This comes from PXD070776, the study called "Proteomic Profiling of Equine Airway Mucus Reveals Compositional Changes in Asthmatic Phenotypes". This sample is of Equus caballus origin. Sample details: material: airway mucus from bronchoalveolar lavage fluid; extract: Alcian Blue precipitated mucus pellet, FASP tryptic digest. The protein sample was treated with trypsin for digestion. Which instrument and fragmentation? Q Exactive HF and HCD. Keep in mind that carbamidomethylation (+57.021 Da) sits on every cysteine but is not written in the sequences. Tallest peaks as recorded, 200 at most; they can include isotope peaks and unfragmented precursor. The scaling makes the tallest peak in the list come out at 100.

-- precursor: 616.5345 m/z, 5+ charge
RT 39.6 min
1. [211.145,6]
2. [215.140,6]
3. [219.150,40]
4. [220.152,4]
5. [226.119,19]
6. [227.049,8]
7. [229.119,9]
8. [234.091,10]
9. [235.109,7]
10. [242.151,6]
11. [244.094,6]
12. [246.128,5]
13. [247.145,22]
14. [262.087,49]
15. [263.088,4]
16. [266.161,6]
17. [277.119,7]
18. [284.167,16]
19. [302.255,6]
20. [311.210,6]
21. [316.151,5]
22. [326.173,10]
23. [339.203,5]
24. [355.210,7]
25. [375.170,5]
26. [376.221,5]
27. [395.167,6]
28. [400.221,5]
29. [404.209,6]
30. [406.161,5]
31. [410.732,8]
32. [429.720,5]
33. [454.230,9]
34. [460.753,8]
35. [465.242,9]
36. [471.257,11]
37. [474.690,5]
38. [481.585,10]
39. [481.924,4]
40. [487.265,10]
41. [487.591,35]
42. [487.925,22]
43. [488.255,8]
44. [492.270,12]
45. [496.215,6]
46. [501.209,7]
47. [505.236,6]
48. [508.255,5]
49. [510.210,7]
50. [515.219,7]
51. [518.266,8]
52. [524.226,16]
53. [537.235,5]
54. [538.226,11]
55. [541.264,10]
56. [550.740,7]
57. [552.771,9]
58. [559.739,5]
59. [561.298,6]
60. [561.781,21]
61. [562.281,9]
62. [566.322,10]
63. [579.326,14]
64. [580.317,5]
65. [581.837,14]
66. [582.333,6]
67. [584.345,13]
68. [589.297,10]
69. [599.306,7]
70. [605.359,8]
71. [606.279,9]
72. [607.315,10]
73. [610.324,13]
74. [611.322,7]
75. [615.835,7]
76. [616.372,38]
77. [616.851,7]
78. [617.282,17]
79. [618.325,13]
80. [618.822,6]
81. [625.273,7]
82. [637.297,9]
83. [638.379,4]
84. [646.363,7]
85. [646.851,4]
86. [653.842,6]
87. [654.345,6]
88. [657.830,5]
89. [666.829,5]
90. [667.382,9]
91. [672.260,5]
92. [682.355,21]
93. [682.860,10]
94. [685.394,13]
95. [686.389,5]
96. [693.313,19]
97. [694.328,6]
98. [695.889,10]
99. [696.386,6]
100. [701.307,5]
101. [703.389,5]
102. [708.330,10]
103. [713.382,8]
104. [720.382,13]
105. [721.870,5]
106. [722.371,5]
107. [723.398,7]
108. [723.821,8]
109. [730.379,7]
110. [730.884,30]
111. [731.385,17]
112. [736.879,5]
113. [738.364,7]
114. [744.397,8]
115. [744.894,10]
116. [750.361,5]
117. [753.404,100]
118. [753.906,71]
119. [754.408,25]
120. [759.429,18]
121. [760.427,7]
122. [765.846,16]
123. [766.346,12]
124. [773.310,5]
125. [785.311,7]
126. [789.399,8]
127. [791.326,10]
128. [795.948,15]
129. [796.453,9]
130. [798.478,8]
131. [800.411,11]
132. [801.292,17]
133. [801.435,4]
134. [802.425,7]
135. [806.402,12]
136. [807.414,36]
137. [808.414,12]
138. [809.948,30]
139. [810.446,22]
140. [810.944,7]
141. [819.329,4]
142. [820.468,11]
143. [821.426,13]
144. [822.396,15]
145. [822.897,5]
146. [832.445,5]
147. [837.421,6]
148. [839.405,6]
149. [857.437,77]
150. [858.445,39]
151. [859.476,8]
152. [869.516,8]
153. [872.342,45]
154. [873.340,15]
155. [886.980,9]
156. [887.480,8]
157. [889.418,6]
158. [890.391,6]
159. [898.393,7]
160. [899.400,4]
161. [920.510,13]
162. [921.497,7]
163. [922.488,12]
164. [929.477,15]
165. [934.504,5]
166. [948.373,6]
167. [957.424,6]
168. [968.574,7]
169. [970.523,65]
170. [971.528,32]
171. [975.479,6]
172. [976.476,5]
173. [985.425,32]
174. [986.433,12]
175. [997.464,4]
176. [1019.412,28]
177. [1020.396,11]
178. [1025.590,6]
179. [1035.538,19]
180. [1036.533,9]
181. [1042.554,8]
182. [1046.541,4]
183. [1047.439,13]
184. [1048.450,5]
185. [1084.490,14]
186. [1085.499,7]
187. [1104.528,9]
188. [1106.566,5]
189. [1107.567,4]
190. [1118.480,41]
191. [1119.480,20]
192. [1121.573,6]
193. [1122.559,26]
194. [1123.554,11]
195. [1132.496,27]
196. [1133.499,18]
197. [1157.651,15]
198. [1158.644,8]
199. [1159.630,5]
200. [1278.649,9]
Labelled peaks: 284.167 = y2, 355.210 = y3, 492.270 = y4, 605.359 = y5, 720.382 = y6, 807.414 = y7, 404.209 = y7 2+, 920.510 = y8, 460.753 = y8 2+, 1035.538 = y9, 518.266 = y9 2+, 1122.559 = y10, 561.781 = y10 2+, 618.325 = y11 2+, 653.842 = y12 2+, 682.355 = y13 2+, 730.884 = y14 2+, 487.591 = y14 3+, 832.445 = y24 3+, 400.221 = b4, 471.257 = b5, 584.345 = b6, 685.394 = b7, 798.478 = b8, 869.516 = b9, 968.574 = b10, 1025.590 = b11, 581.837 = b12 2+, 638.379 = b13 2+, 695.889 = b14 2+, 753.404 = b15 2+, 809.948 = b16 2+, 886.980 = b18 2+, 922.488 = b19 2+, 266.161 = y2-H2O, 789.399 = y7-H2O, 552.771 = y10-H2O 2+, 721.870 = y14-H2O 2+, 211.145 = b2-NH3, 454.230 = b5-NH3, 566.322 = b6-H2O, 667.382 = b7-H2O, 744.397 = b15-H2O 2+, 744.894 = b15-NH3 2+, 801.435 = b16-NH3 2+, 970.523 = b20-NH3 2+, 215.140 = internal LT, 226.119 = internal PGA, 229.119 = internal LD, 242.151 = internal GAL, 244.094 = internal GDA, 316.151 = internal LSN(deam), 326.173 = internal DLP, 339.203 = internal LPGA, 541.264 = internal PGALSN(deam), 487.925 = y14 3+ 13C, 488.255 = y14 3+ 13C2, 562.281 = y10 2+ 13C, 582.333 = b12 2+ 13C, 618.822 = y11 2+ 13C, 654.345 = y12 2+ 13C, 682.860 = y13 2+ 13C, 696.386 = b14 2+ 13C, 722.371 = y14-H2O 2+ 13C, 731.385 = y14 2+ 13C, 753.906 = b15 2+ 13C, 754.408 = b15 2+ 13C2, 808.414 = y7 13C, 810.446 = b16 2+ 13C, 810.944 = b16 2+ 13C2, 887.480 = b18 2+ 13C, 1036.533 = y9 13C, 1123.554 = y10 13C
Peptide candidates:
1. KVGDALTLAVGHLDDLPGALSN(deam)LSDLHAHK (0.99)
PTMs: deamidation on N22; Intensity explained: 42%; Bond coverage: 25 of 29; Order taken from the database: K1-D4, H29-K30